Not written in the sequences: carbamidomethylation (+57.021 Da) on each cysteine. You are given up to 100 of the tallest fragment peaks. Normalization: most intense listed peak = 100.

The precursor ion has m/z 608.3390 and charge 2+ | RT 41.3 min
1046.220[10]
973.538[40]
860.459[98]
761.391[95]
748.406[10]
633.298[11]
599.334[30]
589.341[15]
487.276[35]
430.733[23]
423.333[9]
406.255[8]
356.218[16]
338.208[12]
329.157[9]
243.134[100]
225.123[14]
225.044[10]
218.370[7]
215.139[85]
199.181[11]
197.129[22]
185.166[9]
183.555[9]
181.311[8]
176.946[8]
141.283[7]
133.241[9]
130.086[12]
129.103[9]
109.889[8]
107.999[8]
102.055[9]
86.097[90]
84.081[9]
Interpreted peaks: y5+ (589.341) | y7+ +GD (761.391) | y8+ +V (860.459) | y8++ (430.733) | y9+ +I (973.538) | y9++ (487.276) | b2+ +EL (243.134) | b3+ +I (356.218) | y1-H2O+ (129.103) | y1-NH3+ (130.086) | b2-H2O+ (225.123) | b3-H2O+ (338.208) | a1+ (102.055) | a2+ (215.139) | precursor-H2O++ (599.334) | int(GDR) (329.157) | imm K-NH3 (84.081) | imm L/I (86.097)
Candidates, best first:
  ELIVGDRQTGK, probability 90%
Precursor error: +1.3 ppm; Share of listed intensity explained: 81%; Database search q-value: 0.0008; Precursor neutral mass: 1214.663 Da

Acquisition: Species in the dataset: Leishmania tarentolae and Trypanosoma cruzi cruzi. Digestion enzyme: trypsin. Measurements were performed with Q Exactive as the instrument.